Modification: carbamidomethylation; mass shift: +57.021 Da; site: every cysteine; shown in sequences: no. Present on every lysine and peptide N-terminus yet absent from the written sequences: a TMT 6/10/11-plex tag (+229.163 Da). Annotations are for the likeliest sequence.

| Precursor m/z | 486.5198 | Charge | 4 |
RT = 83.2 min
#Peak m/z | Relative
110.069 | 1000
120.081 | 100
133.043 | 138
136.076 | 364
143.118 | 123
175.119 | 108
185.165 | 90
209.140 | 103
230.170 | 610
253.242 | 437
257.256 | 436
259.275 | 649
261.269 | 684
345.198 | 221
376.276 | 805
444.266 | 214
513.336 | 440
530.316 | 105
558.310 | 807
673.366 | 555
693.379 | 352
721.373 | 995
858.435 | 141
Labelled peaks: y1 at 376.28, y2 at 513.34, y3 at 673.37, y9^2+ at 693.38, b1 at 345.20, b2 at 444.27, b3 at 558.31, b4 at 721.37, b5 at 858.44, a3 at 530.32, imm. H at 110.07, imm. C(cam) at 133.04, imm. Y at 136.08, tag ion at 230.17
Suggested sequence: DVNYHVITVCHK 99%
PTMs: only the fixed ones
Error: +0.0 ppm
Backbone bonds with an ion: 8 of 11
From protein: Tyrosine-protein kinase (MGAL_10B023883, A0A8B6DJV8)
Order taken from the database: V6-V9

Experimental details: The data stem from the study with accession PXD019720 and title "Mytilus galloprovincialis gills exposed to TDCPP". Organism: Mytilus galloprovincialis. Experimental condition: run type: fraction series; material: gills; mixed conditions: control, solvent control (acetone) and TDCPP 10 µg/L at 7 and 28 days; extract: high pH reversed-phase peptide fraction; fraction: fraction 5. Protein cleavage by trypsin. Which instrument? LTQ Orbitrap Elite.